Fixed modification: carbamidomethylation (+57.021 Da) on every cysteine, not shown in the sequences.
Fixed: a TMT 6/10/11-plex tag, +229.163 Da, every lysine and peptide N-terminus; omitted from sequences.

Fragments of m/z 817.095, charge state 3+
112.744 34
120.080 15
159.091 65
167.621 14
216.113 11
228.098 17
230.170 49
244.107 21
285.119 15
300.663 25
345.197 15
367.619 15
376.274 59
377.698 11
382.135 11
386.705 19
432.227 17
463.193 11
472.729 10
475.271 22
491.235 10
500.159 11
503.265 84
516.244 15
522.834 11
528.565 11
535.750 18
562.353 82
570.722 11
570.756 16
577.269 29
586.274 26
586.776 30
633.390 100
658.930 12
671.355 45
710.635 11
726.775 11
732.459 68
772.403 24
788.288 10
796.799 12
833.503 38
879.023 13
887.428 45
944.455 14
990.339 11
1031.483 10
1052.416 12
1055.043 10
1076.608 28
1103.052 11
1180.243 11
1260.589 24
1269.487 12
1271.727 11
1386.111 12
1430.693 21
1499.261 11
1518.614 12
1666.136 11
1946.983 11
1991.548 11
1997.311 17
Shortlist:
1) DSAPATDGSGTALGWTVAWK	confident
Molecular formula: C104[13C]8H171N25[15N]2O34
Theoretical neutral mass: 2448.2691 Da
Matched intensity: 58%
Protein match: Streptavidin (P22629)
Position in protein: 85-104
Stretches of unproven order: P4-A5, G10-A12
Fragment ions: [(376.274, "y1+"), (562.353, "y2+"), (633.390, "y3+"), (732.459, "y4+"), (833.503, "y5+"), (1076.608, "y7+"), (345.197, "b1+"), (432.227, "b2+"), (503.265, "b3+"), (671.355, "b5+"), (772.403, "b6+"), (887.428, "b7+"), (944.455, "b8+"), (1031.483, "b9+"), (1260.589, "b12+"), (1430.693, "b14+"), (475.271, "a3+"), (216.113, "internal GW-CO"), (244.107, "internal GW"), (159.091, "Imm-W"), (230.170, "intact tag")]

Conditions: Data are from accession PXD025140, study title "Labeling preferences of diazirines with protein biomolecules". This one is from Homo sapiens. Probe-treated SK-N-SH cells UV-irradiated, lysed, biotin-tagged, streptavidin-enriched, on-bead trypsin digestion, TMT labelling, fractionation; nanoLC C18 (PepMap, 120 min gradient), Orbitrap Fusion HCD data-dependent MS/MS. Experimental condition: strain: SK-N-SH; material: cells; extract: streptavidin enrichment of probe-labelled proteins, tryptic peptides; fraction: fraction 3. For digestion, trypsin was used. Peptides were fragmented with HCD and the spectra were recorded on Orbitrap Fusion.